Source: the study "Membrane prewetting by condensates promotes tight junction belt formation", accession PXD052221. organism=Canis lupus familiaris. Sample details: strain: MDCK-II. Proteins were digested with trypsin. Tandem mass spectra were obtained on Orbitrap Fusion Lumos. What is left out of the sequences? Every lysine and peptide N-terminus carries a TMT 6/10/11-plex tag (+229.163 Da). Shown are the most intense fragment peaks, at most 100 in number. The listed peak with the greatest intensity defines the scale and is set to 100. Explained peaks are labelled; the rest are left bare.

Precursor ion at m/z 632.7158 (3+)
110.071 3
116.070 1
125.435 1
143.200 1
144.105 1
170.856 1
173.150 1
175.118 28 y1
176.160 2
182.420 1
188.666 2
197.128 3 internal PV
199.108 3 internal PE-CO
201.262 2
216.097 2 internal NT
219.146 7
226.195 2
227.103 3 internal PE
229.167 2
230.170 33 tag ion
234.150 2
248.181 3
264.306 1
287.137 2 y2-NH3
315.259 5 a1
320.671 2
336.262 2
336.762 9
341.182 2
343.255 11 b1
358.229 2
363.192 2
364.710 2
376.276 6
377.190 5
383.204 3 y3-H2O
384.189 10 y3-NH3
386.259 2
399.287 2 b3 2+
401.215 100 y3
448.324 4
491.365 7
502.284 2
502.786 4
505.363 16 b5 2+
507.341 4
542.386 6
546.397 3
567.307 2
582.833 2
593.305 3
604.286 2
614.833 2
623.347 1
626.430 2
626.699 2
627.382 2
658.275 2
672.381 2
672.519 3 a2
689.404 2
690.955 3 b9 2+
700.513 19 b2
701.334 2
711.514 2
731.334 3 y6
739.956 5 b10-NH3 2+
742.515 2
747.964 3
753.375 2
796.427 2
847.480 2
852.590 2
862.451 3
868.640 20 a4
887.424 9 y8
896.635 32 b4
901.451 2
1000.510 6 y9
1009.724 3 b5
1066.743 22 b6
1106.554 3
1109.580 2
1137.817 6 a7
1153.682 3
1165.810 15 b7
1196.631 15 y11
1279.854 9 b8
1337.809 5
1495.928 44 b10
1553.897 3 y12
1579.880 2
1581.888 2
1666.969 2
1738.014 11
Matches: {"LKPVIGVNTDPER": "very strong"}
PTMs: only the fixed ones
Chemical formula: C79[13C]8H148N20[15N]2O24
Monoisotopic mass: 1895.1246 Da
Precursor mass error: +0.5 ppm
Bond coverage: 11 of 12
Protein's organism: Canis lupus
Measured neutral mass: 1895.126 Da
Order taken from the database: P11-E12